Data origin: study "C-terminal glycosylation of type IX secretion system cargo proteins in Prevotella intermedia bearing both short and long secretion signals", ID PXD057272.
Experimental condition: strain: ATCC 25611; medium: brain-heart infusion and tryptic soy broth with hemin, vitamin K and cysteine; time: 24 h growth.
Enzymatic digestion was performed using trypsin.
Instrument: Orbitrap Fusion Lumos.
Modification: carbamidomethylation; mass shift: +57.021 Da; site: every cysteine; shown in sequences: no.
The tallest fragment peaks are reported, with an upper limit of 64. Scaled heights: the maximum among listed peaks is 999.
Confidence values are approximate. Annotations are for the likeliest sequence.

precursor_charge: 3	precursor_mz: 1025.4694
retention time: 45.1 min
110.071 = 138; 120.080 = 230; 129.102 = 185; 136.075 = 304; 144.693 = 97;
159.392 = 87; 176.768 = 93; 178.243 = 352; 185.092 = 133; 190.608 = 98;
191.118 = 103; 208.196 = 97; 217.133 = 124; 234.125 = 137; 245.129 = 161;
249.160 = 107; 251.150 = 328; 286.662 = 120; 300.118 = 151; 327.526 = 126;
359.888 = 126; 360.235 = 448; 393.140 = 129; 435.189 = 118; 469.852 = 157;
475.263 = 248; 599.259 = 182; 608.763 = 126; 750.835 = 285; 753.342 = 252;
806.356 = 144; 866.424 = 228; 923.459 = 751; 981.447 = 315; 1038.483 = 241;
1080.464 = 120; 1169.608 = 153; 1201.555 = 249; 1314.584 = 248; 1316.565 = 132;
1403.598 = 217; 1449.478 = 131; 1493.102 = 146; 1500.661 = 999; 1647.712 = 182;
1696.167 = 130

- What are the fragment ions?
  360.235,y3
475.263,y4
923.459,y8
1038.483,y9
1201.555,y10
1316.565,y11
1403.598,y12
1500.661,y13
750.835,y13^2
1647.712,y14
251.150,b2
753.342,b7
866.424,b8
981.447,b9
1314.584,b12
599.259,b11-H2O^2
185.092,int(PS)
217.133,int(FP-CO)
245.129,int(FP)
300.118,int(PSD)
110.071,Imm-H
120.080,Imm-F
136.075,Imm-Y

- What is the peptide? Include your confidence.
  LHGCIDGIDSM(+15.99)VLFPSDYDGLYDDKGR (prob. 0.99)

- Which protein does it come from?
  TPR domain protein (PIOMA14_I_1740, A0A0S3UL52), residues 158 to 184 (not unique: other genes encoding it, 2).

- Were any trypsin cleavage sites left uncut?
  The missed-cleavage count is 1, with no cut after K25.